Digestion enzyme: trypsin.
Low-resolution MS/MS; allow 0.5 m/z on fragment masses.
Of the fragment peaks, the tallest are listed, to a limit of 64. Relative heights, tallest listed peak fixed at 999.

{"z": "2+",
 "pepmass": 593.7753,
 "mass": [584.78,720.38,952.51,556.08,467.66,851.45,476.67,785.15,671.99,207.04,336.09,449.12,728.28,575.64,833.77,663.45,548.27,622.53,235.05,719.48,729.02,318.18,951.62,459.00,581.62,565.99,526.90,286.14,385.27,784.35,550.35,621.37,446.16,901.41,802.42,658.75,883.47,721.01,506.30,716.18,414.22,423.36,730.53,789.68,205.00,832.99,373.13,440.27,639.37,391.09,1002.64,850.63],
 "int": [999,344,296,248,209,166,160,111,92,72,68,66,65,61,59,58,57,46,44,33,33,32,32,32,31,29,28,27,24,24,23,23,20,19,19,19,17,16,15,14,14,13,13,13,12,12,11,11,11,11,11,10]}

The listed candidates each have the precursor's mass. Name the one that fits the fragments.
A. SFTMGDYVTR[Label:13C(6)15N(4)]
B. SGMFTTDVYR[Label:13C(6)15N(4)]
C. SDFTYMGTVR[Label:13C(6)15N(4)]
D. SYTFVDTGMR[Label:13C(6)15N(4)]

Answer: A
Count of matched b and y ions: 16 for A, 4 for B, 4 for C and 3 for D.

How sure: 99%
Fragment matches: 207.04 -> a2, 235.05 -> b2, 286.14 -> y2, 318.18 -> b3-H2O, 336.09 -> b3, 385.27 -> y3, 449.12 -> b4-H2O, 476.67 -> y8++, 548.27 -> y4, 550.35 -> y9++, 584.78 -> p-H2O++, 621.37 -> b6-H2O, 663.45 -> y5, 720.38 -> y6, 784.35 -> b7-H2O, 851.45 -> y7, 952.51 -> y8